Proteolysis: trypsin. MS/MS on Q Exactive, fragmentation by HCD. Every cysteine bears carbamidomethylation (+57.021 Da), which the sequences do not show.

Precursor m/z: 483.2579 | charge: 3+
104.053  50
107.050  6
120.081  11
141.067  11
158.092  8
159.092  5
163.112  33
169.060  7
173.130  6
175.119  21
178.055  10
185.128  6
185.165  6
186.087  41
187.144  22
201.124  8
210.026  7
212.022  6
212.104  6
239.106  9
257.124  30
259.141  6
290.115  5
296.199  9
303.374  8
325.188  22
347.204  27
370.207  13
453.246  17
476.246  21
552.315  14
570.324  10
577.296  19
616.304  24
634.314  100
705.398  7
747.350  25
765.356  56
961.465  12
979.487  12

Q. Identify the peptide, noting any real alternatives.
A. ANALVTIMGTEATR
Conf.: near certain, 99%

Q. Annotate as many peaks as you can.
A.
mz,ion
634.314,y6
765.356,y7
104.053,Imm-M
186.087,b2
257.124,b3
347.204,y3
747.350,y7-H2O
616.304,y6-H2O
476.246,y4
175.119,y1
577.296,y5
552.315,b6-H2O
370.207,b4
979.487,y9
570.324,b6
201.124,internal VT
158.092,a2
169.060,b2-NH3
173.130,internal VT-CO
185.128,internal AL
259.141,y2-NH3
290.115,internal MGT

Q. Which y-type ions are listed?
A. y1, y3, y4, y5, y6, y7 and y9.

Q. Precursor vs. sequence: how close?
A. The error is +1.2 ppm relative to the theoretical m/z of 483.2573.

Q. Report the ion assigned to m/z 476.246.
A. Ion y4 is the peak at m/z 476.246: the last 4 residues (EATR), charge 1+.

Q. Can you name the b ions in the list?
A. b2, b3, b4 and b6.